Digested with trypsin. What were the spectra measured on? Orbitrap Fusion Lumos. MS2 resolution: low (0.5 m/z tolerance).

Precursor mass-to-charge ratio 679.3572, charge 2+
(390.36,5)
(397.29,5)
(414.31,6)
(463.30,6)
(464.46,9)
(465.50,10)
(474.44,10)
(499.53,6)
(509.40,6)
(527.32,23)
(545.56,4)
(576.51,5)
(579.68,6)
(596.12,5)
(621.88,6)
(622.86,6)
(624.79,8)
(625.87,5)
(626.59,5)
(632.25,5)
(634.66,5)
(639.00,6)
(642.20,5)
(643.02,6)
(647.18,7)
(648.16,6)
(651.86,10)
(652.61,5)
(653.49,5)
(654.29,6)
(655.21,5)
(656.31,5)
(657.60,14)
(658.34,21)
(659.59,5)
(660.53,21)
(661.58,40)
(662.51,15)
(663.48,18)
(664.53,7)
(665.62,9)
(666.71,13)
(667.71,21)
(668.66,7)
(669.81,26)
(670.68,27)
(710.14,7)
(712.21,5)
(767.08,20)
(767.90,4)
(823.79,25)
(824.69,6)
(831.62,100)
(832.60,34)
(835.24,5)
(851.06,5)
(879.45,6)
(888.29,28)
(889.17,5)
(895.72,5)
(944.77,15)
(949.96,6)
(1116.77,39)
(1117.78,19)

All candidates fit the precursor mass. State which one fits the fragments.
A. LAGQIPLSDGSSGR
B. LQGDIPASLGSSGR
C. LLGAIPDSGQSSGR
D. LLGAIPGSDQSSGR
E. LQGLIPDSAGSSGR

Option B.

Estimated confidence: 0.99
Assigned peaks: 463.30 (y5) | 576.51 (y6 +L) | 663.48 (y7 +S) | 831.62 (y9 +PA) | 944.77 (y10 +I) | 1116.77 (y12 +GD) | 414.31 (b4) | 527.32 (b5 +I) | 895.72 (b9) | 397.29 (b4-17) | 509.40 (b5-18) | 499.53 (a5) | 670.68 (precursor-18^2) | 664.53 (y7 M+1) | 832.60 (y9 M+1) | 1117.78 (y12 M+1)